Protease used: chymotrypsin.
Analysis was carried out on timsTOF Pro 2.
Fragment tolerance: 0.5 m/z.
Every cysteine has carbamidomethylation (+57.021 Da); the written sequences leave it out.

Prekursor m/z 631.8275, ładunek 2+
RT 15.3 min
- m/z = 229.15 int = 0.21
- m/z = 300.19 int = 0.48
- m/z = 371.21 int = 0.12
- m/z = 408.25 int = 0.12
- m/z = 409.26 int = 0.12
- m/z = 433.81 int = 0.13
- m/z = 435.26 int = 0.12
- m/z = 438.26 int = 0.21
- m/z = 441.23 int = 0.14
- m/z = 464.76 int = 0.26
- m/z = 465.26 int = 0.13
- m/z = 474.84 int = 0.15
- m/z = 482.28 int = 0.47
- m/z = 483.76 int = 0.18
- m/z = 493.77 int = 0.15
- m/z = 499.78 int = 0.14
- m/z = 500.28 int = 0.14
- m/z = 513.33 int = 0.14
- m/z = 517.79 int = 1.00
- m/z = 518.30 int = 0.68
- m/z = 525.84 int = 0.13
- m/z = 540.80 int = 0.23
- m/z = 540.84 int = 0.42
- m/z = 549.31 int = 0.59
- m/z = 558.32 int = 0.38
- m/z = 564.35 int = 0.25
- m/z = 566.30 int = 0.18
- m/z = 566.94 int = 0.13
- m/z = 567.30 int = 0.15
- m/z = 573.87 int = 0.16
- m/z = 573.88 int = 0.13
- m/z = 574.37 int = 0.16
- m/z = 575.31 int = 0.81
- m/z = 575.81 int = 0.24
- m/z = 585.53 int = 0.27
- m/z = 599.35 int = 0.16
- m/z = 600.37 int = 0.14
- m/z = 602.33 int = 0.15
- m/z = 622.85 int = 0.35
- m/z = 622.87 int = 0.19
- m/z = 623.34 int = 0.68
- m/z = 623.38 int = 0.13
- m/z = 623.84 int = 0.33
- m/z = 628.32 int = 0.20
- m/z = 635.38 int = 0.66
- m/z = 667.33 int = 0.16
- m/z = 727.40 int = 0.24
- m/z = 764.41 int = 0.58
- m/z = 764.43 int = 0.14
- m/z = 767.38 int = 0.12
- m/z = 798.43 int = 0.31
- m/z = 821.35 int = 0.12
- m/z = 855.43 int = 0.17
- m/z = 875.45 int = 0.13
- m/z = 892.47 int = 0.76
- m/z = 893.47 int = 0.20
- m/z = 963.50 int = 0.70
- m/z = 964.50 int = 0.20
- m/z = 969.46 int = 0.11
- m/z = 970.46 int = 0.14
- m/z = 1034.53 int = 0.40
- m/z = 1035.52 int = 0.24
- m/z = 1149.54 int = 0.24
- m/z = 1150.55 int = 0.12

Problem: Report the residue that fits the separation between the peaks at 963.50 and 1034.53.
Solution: Here the gap is 71.03, a match for alanine (A) with its residue mass of 71.04.

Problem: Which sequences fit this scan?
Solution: IDAAQEARNKF
Chance of being right: 99%

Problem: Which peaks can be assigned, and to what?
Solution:
408.25: y3
564.35: y4
635.38: y5
764.41: y6
892.47: y7
963.50: y8
482.28: y8^2+
1034.53: y9
517.79: y9^2+
1149.54: y10
575.31: y10^2+
229.15: b2
300.19: b3
371.21: b4
628.32: b6
855.43: b8
969.46: b9
549.31: b10^2+
875.45: y7-NH3
622.85: parent-H2O^2+
893.47: y7 M+1
964.50: y8 M+1
1035.52: y9 M+1
1150.55: y10 M+1

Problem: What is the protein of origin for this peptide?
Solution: Glucosidase 2 subunit beta (PRKCSH, P14314), residues 367 to 377.

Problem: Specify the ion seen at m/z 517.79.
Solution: m/z: 517.79 | Ion: y9^2+ | Description: the last 9 residues (AAQEARNKF), charge 2+

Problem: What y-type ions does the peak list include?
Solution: y3, y4, y5, y6, y7, y8, y9 and y10.